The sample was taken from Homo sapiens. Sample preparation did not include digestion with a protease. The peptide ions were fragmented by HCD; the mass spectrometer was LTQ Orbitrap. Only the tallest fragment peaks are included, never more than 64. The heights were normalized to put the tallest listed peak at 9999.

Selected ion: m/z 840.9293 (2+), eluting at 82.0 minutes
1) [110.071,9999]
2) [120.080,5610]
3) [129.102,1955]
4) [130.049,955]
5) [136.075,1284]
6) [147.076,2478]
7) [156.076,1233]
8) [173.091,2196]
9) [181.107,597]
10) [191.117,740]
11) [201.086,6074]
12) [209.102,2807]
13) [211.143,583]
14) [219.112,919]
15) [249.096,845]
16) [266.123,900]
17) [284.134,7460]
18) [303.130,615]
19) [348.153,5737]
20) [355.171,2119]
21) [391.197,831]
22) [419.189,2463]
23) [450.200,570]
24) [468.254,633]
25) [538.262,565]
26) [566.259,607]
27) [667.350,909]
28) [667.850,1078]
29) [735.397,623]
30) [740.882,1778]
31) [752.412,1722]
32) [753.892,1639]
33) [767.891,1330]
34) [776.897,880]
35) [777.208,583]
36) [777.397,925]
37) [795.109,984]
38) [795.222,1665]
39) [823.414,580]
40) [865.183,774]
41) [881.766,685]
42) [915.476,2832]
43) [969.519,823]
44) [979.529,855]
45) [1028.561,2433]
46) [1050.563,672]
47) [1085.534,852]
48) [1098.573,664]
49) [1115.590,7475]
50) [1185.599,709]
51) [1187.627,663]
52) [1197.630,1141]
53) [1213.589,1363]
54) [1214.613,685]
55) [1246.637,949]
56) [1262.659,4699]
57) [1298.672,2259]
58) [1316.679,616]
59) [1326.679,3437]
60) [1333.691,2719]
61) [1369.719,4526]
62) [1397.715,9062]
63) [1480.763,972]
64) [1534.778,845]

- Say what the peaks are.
  147.076	y1
284.134	y2
355.171	y3
468.254	y4
752.412	y6
915.476	y7
1028.561	y8
1115.590	y9
1262.659	y10
1333.691	y11
667.350	y11^2
1480.763	y12
740.882	y12^2
201.086	b2
348.153	b3
419.189	b4
566.259	b5
1085.534	b9
1213.589	b10
1326.679	b11
1397.715	b12
1534.778	b13
767.891	b13^2
130.049	y1-17
266.123	y2-18
1098.573	y9-17
1316.679	y11-17
173.091	a2
391.197	a4
538.262	a5
1185.599	a10
1369.719	a12
181.107	internal AH-28
191.117	internal FA-28
209.102	internal AH
219.112	internal FA
110.071	immonium H
120.080	immonium F
136.075	immonium Y
667.850	y11^2+i

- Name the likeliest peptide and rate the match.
  AEFAFSLYRQLAHQ
ID confidence: 99%

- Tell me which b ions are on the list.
  b2, b3, b4, b5, b9, b10, b11, b12 and b13.